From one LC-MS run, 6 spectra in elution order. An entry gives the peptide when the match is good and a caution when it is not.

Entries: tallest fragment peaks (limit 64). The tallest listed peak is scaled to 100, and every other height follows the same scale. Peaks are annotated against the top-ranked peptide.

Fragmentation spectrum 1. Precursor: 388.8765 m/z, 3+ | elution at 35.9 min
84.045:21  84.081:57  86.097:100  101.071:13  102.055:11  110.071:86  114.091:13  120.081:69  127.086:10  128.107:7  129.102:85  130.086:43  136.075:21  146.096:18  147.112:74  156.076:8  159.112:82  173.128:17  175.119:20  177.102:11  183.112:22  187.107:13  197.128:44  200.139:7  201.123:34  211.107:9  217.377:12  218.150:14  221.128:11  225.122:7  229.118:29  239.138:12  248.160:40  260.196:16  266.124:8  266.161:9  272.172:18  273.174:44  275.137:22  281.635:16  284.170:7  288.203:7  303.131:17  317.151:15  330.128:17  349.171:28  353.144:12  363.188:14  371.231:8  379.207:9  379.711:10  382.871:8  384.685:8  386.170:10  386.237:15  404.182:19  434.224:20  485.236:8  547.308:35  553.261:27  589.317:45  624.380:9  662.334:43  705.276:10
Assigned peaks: y1 = 147.112; y2 = 284.170; b2 = 303.131; b3 = 404.182; b6 2+ = 384.685; y1-H2O = 129.102; y1-NH3 = 130.086; y2-H2O = 266.161; b3-H2O = 386.170; b4-H2O = 485.236; a1 = 146.096; a2 = 275.137; parent-H2O 3+ = 382.871; HQI internal = 379.207; imm. E-H2O = 84.045; imm. K-NH3 = 84.081; imm. L/I = 86.097; imm. Q = 101.071; imm. E = 102.055; imm. H = 110.071; imm. F = 120.081
Suggested sequence: (+26.02)-FETVHQIHK (0.55)
Measured neutral mass: 1163.608 Da

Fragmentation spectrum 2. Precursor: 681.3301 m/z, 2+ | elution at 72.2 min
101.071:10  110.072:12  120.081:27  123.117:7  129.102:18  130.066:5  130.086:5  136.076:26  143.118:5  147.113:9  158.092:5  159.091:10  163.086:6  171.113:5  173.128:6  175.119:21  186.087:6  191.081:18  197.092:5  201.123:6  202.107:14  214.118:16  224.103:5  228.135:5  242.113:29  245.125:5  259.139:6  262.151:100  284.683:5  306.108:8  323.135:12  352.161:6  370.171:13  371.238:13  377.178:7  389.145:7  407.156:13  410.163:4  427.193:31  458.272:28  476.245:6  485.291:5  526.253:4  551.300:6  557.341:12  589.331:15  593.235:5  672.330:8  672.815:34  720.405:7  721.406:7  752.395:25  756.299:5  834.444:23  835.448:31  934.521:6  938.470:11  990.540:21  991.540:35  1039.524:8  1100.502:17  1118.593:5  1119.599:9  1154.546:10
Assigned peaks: y1 = 175.119; y2 = 262.151; y3 = 377.178; y4 = 476.245; y5 = 589.331; y6 = 752.395; y7 = 938.470; y8 = 1039.524; b3 = 323.135; b9 = 1100.502; y1-NH3 = 158.092; y2-NH3 = 245.125; b3-NH3 = 306.108; b4-NH3 = 407.156; b5-NH3 = 593.235; b6-NH3 = 756.299; parent-NH3 2+ = 672.815; imm. Y = 136.076; imm. W = 159.091
Suggested sequence: KGDTWYLVDSR with a sodium ion in place of a proton (+21.982 Da); the site is not settled (0.90)
Taxon: Mus musculus
Measured neutral mass: 1360.646 Da

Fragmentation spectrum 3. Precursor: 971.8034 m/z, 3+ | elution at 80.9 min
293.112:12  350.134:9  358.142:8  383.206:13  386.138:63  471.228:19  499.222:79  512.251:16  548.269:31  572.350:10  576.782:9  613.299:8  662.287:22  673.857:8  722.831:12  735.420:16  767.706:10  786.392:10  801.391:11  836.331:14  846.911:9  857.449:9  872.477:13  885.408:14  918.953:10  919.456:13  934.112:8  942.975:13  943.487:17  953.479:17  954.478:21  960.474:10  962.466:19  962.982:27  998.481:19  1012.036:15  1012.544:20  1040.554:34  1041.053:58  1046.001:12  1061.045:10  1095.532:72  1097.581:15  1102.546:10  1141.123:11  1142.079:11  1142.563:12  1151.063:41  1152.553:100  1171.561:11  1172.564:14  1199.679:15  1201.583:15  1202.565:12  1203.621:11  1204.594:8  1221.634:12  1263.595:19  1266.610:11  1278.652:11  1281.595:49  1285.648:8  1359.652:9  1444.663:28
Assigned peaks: y5 = 572.350; y6 = 735.420; y7 = 872.477; y9 = 1102.546; y10 = 1203.621; y17 2+ = 1046.001; y19 2+ = 1151.063; y20 2+ = 1201.583; b3 = 383.206; b4 = 512.251; b5 = 613.299; b11 = 1359.652; y19-NH3 2+ = 1142.563; b10-H2O = 1204.594
Suggested sequence: (+26.02)-LGWETPLHFDHSTYTETHYGQVLR (0.40)
Measured neutral mass: 2912.388 Da

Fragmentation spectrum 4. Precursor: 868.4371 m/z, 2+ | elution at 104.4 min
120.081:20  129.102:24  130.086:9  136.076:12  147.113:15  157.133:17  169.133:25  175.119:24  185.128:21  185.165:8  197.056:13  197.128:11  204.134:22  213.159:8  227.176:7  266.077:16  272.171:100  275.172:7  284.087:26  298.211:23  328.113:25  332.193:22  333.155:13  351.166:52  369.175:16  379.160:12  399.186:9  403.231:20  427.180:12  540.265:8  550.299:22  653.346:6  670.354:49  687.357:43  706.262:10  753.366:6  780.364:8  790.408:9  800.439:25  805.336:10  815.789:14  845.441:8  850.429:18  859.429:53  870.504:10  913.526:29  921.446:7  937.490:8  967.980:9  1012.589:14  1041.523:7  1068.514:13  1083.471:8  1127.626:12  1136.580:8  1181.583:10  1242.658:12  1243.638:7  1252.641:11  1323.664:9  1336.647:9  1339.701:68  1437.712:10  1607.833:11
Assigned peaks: y1 = 175.119; y2 = 272.171; y7 = 921.446; y8 = 1068.514; y9 = 1181.583; y10 = 1252.641; y11 = 1323.664; y12 = 1437.712; y14 = 1607.833; parent-H2O 2+ = 859.429; AALF internal = 403.231; imm. F = 120.081; imm. Y = 136.076
Suggested sequence: QGLNAALFYENKDPR (0.90)
PTMs: none
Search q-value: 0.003
Taxon: Mus musculus
Measured neutral mass: 1734.860 Da

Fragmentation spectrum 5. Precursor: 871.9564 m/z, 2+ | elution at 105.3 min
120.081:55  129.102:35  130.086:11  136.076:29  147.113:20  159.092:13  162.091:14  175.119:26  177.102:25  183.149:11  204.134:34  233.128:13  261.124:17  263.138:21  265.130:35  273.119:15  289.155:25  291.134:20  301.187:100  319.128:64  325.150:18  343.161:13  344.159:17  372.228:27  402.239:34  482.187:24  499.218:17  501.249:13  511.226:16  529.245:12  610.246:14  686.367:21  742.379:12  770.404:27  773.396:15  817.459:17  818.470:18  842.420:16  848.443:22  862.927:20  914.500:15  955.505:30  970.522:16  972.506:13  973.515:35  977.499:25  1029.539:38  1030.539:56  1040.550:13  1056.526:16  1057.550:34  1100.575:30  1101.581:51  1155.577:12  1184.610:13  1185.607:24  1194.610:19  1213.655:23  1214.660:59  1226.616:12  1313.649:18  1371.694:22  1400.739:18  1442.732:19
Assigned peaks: y1 = 147.113; y2 = 204.134; y3 = 301.187; y4 = 372.228; y8 = 770.404; y10 = 970.522; y11 = 1057.550; y12 = 1194.610; b2 = 289.155; b3 = 402.239; b5 = 686.367; b6 = 773.396; b8 = 973.515; b12 = 1371.694; b13 = 1442.732; y1-H2O = 129.102; y1-NH3 = 130.086; b7-H2O = 842.420; b8-H2O = 955.505; imm. F = 120.081
Suggested sequence: (+27.99)-LFIFHSSLPTAEAPGK (0.85)
PTMs: formylation on the N-terminus
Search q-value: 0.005
Taxon: Mus musculus
Measured neutral mass: 1741.898 Da

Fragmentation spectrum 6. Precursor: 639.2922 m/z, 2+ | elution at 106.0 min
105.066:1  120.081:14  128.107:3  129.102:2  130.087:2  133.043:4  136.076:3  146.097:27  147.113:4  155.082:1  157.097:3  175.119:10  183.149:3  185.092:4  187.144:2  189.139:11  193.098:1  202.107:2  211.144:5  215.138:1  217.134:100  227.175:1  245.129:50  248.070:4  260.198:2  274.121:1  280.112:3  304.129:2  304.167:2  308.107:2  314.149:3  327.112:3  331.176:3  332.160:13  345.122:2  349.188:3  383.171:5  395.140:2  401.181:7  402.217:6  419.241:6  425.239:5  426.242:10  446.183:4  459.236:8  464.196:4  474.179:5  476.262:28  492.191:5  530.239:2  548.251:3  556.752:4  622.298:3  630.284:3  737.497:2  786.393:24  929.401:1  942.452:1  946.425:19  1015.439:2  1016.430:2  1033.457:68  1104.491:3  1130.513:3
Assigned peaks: y1 = 175.119; y3 = 419.241; y4 = 476.262; y6 = 786.393; y7 = 946.425; y8 = 1033.457; y9 = 1104.491; b2 = 245.129; b3 = 332.160; b4 = 492.191; y3-NH3 = 402.217; y4-NH3 = 459.236; y5-NH3 = 622.298; y7-NH3 = 929.401; y8-H2O = 1015.439; y8-NH3 = 1016.430; b3-H2O = 314.149; b4-H2O = 474.179; a1 = 146.097; a2 = 217.134; a3 = 304.167; a4 = 464.196; parent-H2O 2+ = 630.284; GP internal = 155.082; SC(+57.02) internal = 248.070; C(+57.02)F-CO internal = 280.112; C(+57.02)F internal = 308.107; SC(+57.02)F internal = 395.140; imm. F = 120.081; imm. C(cam) = 133.043; imm. Y = 136.076
Suggested sequence: (+26.02)-FASC(+57.02)FYGPFR (0.85)
PTMs: an acetaldehyde adduct on the N-terminus and carbamidomethylation on C4
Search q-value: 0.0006
Taxon: Mus musculus
Measured neutral mass: 1276.570 Da

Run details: The analysed material came from Mus musculus. Conditions of this sample: strain: C57BL/6; material: jejunum enterocytes. Peptides were generated by digestion with trypsin. Fragmentation mode: HCD.